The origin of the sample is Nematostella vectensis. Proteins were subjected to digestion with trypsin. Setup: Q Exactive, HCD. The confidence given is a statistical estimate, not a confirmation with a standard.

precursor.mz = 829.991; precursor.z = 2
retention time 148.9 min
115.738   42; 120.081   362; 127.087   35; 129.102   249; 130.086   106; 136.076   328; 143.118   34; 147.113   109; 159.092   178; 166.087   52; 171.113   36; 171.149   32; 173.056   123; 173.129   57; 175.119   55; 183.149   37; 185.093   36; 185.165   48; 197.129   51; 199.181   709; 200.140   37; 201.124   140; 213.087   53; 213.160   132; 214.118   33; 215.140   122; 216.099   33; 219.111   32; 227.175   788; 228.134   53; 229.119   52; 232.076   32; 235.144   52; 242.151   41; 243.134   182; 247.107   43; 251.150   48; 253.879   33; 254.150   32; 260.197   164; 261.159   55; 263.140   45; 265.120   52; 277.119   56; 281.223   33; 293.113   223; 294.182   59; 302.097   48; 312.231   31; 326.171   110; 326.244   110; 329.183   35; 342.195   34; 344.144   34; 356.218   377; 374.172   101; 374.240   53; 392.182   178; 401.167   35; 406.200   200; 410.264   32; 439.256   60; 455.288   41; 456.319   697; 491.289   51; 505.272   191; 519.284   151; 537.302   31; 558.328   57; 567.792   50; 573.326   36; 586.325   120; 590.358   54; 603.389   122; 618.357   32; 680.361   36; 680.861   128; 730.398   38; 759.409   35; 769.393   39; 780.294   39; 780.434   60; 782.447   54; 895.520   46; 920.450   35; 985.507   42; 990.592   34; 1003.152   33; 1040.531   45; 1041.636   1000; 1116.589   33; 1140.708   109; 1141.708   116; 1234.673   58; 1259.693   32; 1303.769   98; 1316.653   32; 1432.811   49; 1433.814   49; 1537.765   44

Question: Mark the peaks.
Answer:
147.113: y1 +K
260.197: y2 +L
456.319: y4 +PV
603.389: y5 +F
1041.636: y9
1140.708: y10 +V
1303.769: y11 +Y
1432.811: y12 +E
227.175: b2 +LL
356.218: b3 +E
519.284: b4 +Y
618.357: b5 +V
129.102: y1-H2O
130.086: y1-NH3
199.181: a2
491.289: a4
590.358: a5
185.093: internal PD-CO
185.165: internal VL-CO
197.129: internal VP
201.124: internal DL-CO
213.087: internal PD
213.160: internal VL
215.140: internal LE-CO
229.119: internal DL
235.144: internal YV-CO
243.134: internal LE
261.159: internal LF
263.140: internal YV
265.120: internal EY-CO
293.113: internal EY
326.171: internal PDL
374.172: internal EYV-H2O
392.182: internal EYV
406.200: internal LEY
439.256: internal PDLL
586.325: internal PDLLF
120.081: imm(F)
136.076: imm(Y)
1141.708: y10 iso1
1433.814: y12 iso1

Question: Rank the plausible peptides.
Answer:
  LLEYVPDLLFPVLK: 0.99